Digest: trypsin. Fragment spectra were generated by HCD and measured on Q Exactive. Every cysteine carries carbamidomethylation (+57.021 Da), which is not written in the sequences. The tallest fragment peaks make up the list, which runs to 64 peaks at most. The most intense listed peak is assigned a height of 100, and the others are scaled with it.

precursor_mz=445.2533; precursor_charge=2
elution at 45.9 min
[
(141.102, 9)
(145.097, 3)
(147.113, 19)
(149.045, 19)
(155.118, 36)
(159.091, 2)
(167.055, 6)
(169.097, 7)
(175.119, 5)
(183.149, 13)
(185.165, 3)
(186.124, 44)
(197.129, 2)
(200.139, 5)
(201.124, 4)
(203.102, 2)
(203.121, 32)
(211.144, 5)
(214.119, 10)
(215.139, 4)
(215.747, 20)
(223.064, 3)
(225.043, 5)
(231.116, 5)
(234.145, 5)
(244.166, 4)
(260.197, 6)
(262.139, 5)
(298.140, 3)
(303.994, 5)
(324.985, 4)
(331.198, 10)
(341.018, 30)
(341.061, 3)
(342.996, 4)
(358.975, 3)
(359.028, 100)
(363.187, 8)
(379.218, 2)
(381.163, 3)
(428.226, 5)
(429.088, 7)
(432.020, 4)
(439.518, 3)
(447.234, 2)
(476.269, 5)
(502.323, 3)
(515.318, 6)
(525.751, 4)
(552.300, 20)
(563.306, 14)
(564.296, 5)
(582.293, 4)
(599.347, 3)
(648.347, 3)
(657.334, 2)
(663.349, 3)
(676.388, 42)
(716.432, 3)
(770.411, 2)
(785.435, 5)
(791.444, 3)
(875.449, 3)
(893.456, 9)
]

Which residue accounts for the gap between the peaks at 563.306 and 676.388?
A difference of 113.082 is observed; it matches leucine or isoleucine (L/I), residue mass 113.084.

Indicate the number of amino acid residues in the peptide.
Peptide length = 8 residues.

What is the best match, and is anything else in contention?
1) NVLSLTDK: 99%

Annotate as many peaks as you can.
147.113 y1, 186.124 a2, 214.119 b2, 262.139 y2, 363.187 y3, 476.269 y4, 563.306 y5, 676.388 y6

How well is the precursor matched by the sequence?
Taking 445.2531 as the calculated m/z, the error equals +0.4 ppm.

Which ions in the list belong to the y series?
y1, y2, y3, y4, y5 and y6.

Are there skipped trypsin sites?
Zero.

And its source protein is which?
Integrin beta-1 (ITGB1, P53712), residues 221 to 228.